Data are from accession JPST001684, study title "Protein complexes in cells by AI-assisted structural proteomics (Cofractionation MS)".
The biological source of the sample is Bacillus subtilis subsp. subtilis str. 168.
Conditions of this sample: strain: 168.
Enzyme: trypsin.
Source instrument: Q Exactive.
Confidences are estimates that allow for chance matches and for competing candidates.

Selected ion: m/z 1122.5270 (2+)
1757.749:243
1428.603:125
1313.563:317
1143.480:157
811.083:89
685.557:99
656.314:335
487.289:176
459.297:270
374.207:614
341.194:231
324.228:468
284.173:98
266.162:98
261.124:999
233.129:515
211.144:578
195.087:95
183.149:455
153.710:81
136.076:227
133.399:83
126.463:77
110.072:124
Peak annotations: no ion series assigned
Top candidate: no peptide assigned